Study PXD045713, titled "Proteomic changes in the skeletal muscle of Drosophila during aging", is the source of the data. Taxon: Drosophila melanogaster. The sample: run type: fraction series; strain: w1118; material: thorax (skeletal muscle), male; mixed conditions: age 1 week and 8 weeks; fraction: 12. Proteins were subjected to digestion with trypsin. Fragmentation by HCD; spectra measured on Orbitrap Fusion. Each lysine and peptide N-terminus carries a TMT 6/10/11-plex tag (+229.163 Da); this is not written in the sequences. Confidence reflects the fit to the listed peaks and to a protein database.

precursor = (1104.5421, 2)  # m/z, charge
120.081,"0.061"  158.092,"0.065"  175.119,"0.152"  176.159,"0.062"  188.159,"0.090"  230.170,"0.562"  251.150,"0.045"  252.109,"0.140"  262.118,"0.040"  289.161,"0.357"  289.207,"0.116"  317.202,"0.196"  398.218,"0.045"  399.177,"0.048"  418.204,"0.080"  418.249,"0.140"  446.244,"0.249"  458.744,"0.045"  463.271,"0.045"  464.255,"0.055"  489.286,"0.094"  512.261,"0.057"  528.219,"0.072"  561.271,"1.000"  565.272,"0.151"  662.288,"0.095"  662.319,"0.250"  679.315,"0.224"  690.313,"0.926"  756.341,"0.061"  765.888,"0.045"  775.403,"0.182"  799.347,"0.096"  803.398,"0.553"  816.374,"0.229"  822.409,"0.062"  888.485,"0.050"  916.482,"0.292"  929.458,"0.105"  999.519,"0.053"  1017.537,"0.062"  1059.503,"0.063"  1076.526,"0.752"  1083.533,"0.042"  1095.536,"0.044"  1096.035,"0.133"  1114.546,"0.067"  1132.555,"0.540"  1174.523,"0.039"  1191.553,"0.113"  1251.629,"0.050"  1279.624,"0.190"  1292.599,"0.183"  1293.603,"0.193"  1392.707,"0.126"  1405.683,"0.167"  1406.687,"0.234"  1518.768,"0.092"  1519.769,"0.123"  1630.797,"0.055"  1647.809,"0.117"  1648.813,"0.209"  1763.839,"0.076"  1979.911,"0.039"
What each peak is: 175.12 (y1), 289.16 (y3), 418.20 (y4), 565.27 (y5), 679.32 (y6), 816.37 (y7), 929.46 (y8), 1076.53 (y9), 1191.55 (y10), 1292.60 (y11), 1405.68 (y12), 1518.77 (y13), 1647.81 (y14), 317.20 (b1), 446.24 (b2), 561.27 (b3), 690.31 (b4), 803.40 (b5), 916.48 (b6), 1017.54 (b7), 1132.56 (b8), 1279.62 (b9), 1392.71 (b10), 822.41 (b12++), 158.09 (y1-NH3), 662.29 (y6-NH3), 799.35 (y7-NH3), 1059.50 (y9-NH3), 1174.52 (y10-NH3), 1630.80 (y14-NH3), 999.52 (b7-H2O), 1114.55 (b8-H2O), 289.21 (a1), 418.25 (a2), 662.32 (a4), 775.40 (a5), 888.49 (a6), 1251.63 (a9), 1095.54 (parent-H2O++), 1096.04 (parent-NH3++), 251.15 (LH internal), 252.11 (HN internal), 262.12 (NF internal), 398.22 (FLH internal), 399.18 (HNF internal), 512.26 (FLHN internal), 528.22 (HNFE internal), 120.08 (imm(F)), 230.17 (cleaved tag), 1293.60 (y11 isotope), 1406.69 (y12 isotope), 1519.77 (y13 isotope), 1648.81 (y14 isotope)
Shortlist: {"SEDEILTDFLHNFEGGR": "99%"}
Mods: only the fixed ones | Formula: C94[13C]4H147N24[15N]O33 | Calculated monoisotopic mass: 2207.0698 Da | Matched intensity: 94% | Precursor neutral mass: 2207.070 Da